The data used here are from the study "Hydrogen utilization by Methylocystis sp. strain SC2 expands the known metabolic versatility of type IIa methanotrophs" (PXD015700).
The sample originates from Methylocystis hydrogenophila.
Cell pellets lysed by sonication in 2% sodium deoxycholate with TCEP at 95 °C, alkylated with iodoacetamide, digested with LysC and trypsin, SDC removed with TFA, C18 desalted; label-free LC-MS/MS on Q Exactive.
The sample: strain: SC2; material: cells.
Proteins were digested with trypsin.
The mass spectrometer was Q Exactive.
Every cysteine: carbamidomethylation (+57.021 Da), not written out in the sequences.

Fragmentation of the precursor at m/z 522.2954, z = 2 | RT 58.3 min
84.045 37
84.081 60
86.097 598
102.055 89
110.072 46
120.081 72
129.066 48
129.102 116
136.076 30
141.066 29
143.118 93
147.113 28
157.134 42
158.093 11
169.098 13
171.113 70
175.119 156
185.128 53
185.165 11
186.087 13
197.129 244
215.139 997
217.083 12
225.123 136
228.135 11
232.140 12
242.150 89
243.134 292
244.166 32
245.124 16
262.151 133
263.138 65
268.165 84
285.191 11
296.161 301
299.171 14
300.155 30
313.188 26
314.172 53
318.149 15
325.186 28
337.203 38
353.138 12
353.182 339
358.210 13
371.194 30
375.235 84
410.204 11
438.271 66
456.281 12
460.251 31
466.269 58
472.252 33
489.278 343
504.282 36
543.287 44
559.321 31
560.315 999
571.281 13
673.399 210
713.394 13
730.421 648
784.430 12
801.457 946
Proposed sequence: ELAGLANLSR [99%]
Mods: none; Formula: C44H78N14O15; Monoisotopic mass: 1042.5771 Da; Precursor error: -0.8 ppm; Matched intensity: 86%; Source protein: Acetyl-coenzyme A carboxylase carboxyl transferase subunit alpha (accA, A0ABX6EEH4); Precursor neutral mass: 1042.576 Da; Order not shown by the fragments: E1-L2
Peak annotations: 175.119 -> y1 +R | 262.151 -> y2 +S | 375.235 -> y3 +L | 489.278 -> y4 +N | 560.315 -> y5 +A | 673.399 -> y6 +L | 337.203 -> y6^2 | 730.421 -> y7 +G | 801.457 -> y8 +A | 243.134 -> b2 +EL | 314.172 -> b3 +A | 371.194 -> b4 +G | 158.093 -> y1-NH3 | 245.124 -> y2-NH3 | 358.210 -> y3-NH3 | 472.252 -> y4-NH3 | 543.287 -> y5-NH3 | 713.394 -> y7-NH3 | 784.430 -> y8-NH3 | 225.123 -> b2-H2O | 296.161 -> b3-H2O | 353.182 -> b4-H2O | 466.269 -> b5-H2O | 102.055 -> a1 | 215.139 -> a2 | 129.066 -> int(AG) | 143.118 -> int(GL-CO) | 157.134 -> int(LA-CO) | 171.113 -> int(GL) | 185.128 -> int(LA) | 186.087 -> int(AN) | 228.135 -> int(NL) | 242.150 -> int(LAG) | 299.171 -> int(LAN) | 313.188 -> int(AGLA) | 84.045 -> Imm-E-H2O | 86.097 -> Imm-L/I